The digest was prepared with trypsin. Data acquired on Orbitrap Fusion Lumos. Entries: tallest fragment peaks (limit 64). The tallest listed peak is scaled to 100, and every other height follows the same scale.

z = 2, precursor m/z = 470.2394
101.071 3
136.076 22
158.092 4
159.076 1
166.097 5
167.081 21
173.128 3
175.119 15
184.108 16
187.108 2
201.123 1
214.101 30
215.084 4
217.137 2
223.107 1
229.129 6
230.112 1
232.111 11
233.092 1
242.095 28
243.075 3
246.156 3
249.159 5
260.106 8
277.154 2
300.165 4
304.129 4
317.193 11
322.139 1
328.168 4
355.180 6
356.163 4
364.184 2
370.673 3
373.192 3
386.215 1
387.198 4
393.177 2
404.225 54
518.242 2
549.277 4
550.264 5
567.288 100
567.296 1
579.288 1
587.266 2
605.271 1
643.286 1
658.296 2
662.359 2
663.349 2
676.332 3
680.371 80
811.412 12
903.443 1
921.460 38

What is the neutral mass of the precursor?
By the relation M = (m/z − 1.00728) × 2, M is 938.464 Da.

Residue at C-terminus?
The residue is arginine (R).

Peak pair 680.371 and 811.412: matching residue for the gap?
Delta = 131.041; match: methionine (M) (residue mass 131.040).

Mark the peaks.
ion	m/z
y1 +R	175.119
y2 +A	246.156
y3 +A	317.193
y4 +S	404.225
y5 +Y	567.288
y6 +I	680.371
y7 +M	811.412
b2 +QM	260.106
b3 +I	373.192
y1-NH3	158.092
y2-NH3	229.129
y3-NH3	300.165
y4-H2O	386.215
y4-NH3	387.198
y5-H2O	549.277
y5-NH3	550.264
y6-H2O	662.359
y6-NH3	663.349
b2-H2O	242.095
b3-H2O	355.180
b3-NH3	356.163
b4-H2O	518.242
b5-H2O	605.271
a1	101.071
a2	232.111
SA internal	159.076
SAA internal	230.112
IY-CO internal	249.159
IY internal	277.154
YSA-H2O internal	304.129
YSA internal	322.139
IYS internal	364.184
YSAA internal	393.177
immonium Y	136.076

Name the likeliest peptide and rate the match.
QMIYSAAR
Confidence in the match: 0.99